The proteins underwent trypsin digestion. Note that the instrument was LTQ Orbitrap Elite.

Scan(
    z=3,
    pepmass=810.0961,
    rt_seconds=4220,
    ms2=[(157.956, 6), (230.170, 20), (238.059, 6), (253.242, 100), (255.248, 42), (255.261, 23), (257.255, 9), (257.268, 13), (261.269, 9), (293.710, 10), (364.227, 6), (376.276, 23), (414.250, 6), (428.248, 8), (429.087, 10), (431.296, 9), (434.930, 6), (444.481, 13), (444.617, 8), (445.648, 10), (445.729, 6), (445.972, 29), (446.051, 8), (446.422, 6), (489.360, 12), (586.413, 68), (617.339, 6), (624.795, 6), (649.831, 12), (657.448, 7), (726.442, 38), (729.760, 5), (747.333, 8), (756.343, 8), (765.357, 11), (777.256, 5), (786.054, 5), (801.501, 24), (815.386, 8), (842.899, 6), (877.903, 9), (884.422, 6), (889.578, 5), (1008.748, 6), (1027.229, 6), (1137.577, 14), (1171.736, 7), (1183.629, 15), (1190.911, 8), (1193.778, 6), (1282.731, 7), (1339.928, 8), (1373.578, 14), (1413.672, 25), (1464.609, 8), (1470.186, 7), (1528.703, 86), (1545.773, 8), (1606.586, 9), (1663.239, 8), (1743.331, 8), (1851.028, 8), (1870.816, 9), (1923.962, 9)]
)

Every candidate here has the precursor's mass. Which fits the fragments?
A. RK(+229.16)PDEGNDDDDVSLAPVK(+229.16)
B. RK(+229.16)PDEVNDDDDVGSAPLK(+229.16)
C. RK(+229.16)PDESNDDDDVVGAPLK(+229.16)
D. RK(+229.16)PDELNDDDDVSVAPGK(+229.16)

RK(+229.16)PDEVNDDDDVGSAPLK(+229.16), listed as B. b and y ions matched to peaks: 3 for A, 13 for B, 7 for C and 3 for D.

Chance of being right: 0.99
Marked peaks: 230.170 = tag ion | 293.710 = y3++ | 364.227 = y5-NH3++ | 376.276 = y1 | 428.248 = b5++ | 489.360 = y2 | 586.413 = y3 | 649.831 = b9++ | 657.448 = y4 | 726.442 = b4 | 756.343 = b11-NH3++ | 801.501 = y6 | 842.899 = b13++ | 877.903 = b14-NH3++ | 1183.629 = b8 | 1413.672 = b10 | 1528.703 = b11